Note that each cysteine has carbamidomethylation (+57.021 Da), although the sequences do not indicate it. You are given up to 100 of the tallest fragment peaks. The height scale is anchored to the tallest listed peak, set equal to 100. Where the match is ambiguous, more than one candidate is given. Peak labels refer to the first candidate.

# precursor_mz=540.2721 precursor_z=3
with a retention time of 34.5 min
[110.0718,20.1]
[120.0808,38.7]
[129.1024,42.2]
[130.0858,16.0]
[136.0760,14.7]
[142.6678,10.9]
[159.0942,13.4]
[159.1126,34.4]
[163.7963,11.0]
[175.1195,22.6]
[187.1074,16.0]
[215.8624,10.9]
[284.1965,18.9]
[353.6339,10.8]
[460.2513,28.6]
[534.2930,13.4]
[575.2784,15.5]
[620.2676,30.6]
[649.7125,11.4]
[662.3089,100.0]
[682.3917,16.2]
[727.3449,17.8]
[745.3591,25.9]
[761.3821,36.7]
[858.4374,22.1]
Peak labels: int(VS-CO) 159.1126; y1 175.1195; int(VS) 187.1074; int(ALV) 284.1965; y4 460.2513; y5 575.2784; y6 662.3089; b7-H2O 727.3449; b7 745.3591; y7 761.3821; b8 858.4374
Top candidate: EKEMVGALVSDGLDR, good
Calculated monoisotopic mass: 1617.8032 Da
Explained intensity: 57%
Source protein: Chromodomain-helicase-DNA-binding protein 3 (CHD3, Q12873)
Location: 1973-1987
Species: Homo sapiens

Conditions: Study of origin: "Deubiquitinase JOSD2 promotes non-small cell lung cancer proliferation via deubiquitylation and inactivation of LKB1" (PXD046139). The biological material was derived from Homo sapiens. Experimental condition: material: cell lysate affinity pull-down. Enzyme: trypsin. Instrument: Q Exactive Plus; fragmentation: HCD.